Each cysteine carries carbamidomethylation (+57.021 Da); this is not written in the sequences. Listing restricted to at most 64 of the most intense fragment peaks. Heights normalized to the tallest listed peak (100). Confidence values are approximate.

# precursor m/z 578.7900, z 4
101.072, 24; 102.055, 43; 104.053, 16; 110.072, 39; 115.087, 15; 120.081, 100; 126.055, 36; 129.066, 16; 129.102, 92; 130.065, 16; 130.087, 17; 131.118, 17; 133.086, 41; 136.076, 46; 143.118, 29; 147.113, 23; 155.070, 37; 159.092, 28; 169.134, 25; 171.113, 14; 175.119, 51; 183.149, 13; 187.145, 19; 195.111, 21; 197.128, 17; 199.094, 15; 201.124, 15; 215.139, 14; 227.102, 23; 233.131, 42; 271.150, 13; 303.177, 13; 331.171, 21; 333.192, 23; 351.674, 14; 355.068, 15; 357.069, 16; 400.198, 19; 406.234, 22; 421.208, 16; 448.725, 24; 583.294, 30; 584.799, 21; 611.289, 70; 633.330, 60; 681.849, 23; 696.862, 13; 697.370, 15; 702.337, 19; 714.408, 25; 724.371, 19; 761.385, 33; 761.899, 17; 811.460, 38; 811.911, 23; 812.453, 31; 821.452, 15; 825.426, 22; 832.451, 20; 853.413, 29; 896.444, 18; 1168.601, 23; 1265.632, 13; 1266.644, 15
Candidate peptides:
* GGRPNEIEPPPPEMPPWQKR 90%
Elemental formula: C103H158N30O29S | Backbone bonds with an ion: 10 of 19 | Precursor neutral mass: 2311.131 Da | Stretches of unproven order: G1-R3, P4-E6, P12-M14, P16-K19
Annotated peaks:
| m/z | ion |
|---|---|
| 101.072 | imm(Q) |
| 102.055 | imm(E) |
| 104.053 | imm(M) |
| 159.092 | imm(W) |
| 175.119 | y1 |
| 271.150 | b3 |
| 406.234 | y6^2+ |
| 421.208 | internal EPPP |
| 583.294 | a6 |
| 584.799 | y9^2+ |
| 611.289 | b6 |
| 633.330 | y10^2+ |
| 681.849 | y11^2+ |
| 697.370 | y5-NH3 |
| 714.408 | y5 |
| 724.371 | b7 |
| 811.460 | y6 |
| 825.426 | a8 |
| 853.413 | b8 |
| 1168.601 | y9 |
| 1265.632 | y10 |
| 1266.644 | y10 M+1 |

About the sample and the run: Source organism: Homo sapiens. Conditions of this sample: material: peripheral blood mononuclear cells; treatment: inflammatory stimulation; extract: nuclear proteins; method: Q Exactive LC-MS/MS. Enzyme: trypsin. How were the ions fragmented? By HCD.